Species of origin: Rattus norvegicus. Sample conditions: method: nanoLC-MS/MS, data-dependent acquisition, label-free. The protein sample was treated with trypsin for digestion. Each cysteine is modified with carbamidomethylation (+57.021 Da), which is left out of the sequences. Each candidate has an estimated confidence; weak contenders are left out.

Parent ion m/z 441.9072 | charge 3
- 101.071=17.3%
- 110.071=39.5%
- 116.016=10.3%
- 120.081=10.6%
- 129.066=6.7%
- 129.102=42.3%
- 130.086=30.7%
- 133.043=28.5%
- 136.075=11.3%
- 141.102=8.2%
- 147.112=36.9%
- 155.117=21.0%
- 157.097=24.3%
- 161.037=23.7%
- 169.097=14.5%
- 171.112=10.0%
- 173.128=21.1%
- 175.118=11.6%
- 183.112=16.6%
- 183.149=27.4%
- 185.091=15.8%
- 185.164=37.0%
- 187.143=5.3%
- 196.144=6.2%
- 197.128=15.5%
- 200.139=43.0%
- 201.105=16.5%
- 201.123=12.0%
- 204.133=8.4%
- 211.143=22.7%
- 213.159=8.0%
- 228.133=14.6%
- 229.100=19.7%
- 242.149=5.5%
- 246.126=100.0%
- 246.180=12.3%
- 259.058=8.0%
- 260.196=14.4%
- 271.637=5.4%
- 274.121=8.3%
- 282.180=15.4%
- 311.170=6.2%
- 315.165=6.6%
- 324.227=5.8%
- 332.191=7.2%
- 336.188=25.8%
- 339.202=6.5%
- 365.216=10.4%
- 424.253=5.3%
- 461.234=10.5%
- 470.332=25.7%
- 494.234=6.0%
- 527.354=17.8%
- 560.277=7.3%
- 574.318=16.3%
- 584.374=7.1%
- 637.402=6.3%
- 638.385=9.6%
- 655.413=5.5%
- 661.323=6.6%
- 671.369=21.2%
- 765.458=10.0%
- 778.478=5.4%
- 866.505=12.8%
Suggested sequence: CISPTGTHPLLK, 99%
Mods: only the fixed ones; Elemental formula: C58H98N16O17S; Calculated mass: 1322.7017 Da; Mass error: -1.4 ppm; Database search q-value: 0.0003; Protein: Progranulin (Grn, P23785); Observed mass: 1322.700 Da; Stretches of unproven order: C1-I2, S3-P4, G6-H8
Peaks accounted for:
246.126	a2
129.102	y1-H2O
110.071	imm. H
147.112	y1
130.086	y1-NH3
133.043	a1
470.332	y4
260.196	y2
866.505	y8
765.458	y7
274.121	b2
494.234	int. PTGTH
324.227	int. PLL
187.143	y3(2+)